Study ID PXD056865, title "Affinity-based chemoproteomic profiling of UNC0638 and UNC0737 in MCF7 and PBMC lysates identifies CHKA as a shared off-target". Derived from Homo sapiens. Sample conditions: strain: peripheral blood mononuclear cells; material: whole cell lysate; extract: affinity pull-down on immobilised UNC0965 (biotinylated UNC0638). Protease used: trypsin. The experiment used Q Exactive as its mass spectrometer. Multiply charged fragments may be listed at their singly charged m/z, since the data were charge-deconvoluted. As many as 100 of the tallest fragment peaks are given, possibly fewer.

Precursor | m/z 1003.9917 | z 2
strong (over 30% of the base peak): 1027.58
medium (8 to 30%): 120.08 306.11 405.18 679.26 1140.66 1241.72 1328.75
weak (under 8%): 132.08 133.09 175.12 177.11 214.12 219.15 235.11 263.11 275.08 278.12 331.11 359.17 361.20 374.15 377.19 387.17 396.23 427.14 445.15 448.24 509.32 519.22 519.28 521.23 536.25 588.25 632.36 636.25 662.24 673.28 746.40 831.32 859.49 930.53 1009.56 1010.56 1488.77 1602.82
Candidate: [Carbamyl]-DFVNC[Carbamidomethyl]STLPALNLASWR
Match confidence: 0.85
Runners-up: none of these (0.15)
PTMs: carbamylation on the N-terminus and carbamidomethylation on C5
Elemental formula: C88H135N25O27S
Calculated mass: 2005.9680 Da
Precursor mass error: +0.4 ppm
Explained intensity: 86%
Precursor neutral mass: 2005.969 Da
Order taken from the database: D1-F2, S15-W16
Matched peaks: 120.08 is imm F; 175.12 is y1; 214.12 is internal-VN; 275.08 is internal-NC[Carbamidomethyl]; 278.12 is a2; 306.11 is b2; 374.15 is internal-VNC[Carbamidomethyl]; 377.19 is a3; 387.17 is b3-18; 396.23 is internal-PALN; 405.18 is b3; 448.24 is y3; 509.32 is internal-PALNL; 519.22 is b4; 519.28 is y4; 521.23 is internal-FVNC[Carbamidomethyl]; 632.36 is y5; 679.26 is b5; 746.40 is y6; 859.49 is y7; 930.53 is y8; 1009.56 is y9-18; 1010.56 is y9-17; 1027.58 is y9; 1140.66 is y10; 1241.72 is y11; 1328.75 is y12; 1488.77 is y13; 1602.82 is y14